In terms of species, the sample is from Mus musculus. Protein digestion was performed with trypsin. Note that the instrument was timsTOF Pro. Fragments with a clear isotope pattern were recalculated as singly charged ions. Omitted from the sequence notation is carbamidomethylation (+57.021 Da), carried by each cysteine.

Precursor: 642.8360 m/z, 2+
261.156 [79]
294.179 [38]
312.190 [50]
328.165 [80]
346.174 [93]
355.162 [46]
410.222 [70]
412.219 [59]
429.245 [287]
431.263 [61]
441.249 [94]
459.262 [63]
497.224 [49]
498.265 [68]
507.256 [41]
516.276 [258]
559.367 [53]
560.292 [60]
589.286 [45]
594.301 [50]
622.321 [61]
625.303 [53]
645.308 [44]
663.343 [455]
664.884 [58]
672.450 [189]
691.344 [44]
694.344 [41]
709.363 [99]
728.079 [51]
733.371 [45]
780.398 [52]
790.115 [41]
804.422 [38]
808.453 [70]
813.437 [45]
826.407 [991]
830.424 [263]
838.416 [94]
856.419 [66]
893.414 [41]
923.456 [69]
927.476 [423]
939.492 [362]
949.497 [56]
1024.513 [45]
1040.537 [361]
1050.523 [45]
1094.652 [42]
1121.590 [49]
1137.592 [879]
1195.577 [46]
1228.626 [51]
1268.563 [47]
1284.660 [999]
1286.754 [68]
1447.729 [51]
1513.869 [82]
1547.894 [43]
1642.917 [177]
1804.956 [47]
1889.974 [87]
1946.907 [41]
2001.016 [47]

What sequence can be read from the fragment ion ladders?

Charge 2+ and m/z 642.8360 put the neutral mass of the precursor at 1283.657 Da.

Take water plus a proton (19.018) as the start and read the y series from the C-terminus:
y2 261.156: +242.138 = a gap consistent with E + L/I, or K + N
y4 429.245: +168.089 = a gap consistent with A + P
y5 516.276: +87.031 = S
y6 663.343: +147.067 = F
y7 826.407: +163.064 = Y
y8 939.492: +113.085 = L/I
y9 1040.537: +101.045 = T
y10 1137.592: +97.055 = P
Whole peptide (MH+) minus the last y ion: 147.07 = F

Starting from a proton (1.007), the b series reads from the N-terminus:
b(n) 346.174: +345.167 = a stretch that the mass alone does not identify
b(n) 459.262: +113.088 = L/I
b(n) 622.321: +163.059 = Y
b(n) 856.419: +234.098 = a gap consistent with A + Y, or F + S, or H + P
b(n) 1024.513: +168.094 = a gap consistent with A + P
From the final b ion to the full peptide (MH+, water subtracted): 242.14 = a gap consistent with E + L/I, or K + N

These steps get as far as FPTLYFS[gap 168.094][gap 242.138], leaving the gaps open. I and L are not distinguished.

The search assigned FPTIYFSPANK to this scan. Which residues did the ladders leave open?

168.094 = PA (calculated 168.090)
242.138 = NK (calculated 242.138)
Calculated mass 1283.655 Da; observed 1283.657 Da.

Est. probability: 99%
Explained peaks: 261.156 [y2], 294.179 [PTI-H2O internal], 312.190 [PTI internal], 328.165 [b3-H2O], 346.174 [b3], 412.219 [y4-NH3], 429.245 [y4], 431.263 [a4], 441.249 [b4-H2O], 459.262 [b4], 498.265 [y5-H2O], 516.276 [y5], 560.292 [y10-H2O^2+], 622.321 [b5], 663.343 [y6], 826.407 [y7], 838.416 [b7-H2O], 856.419 [b7], 939.492 [y8], 1024.513 [b9], 1040.537 [y9], 1137.592 [y10], 1284.660 [precursor]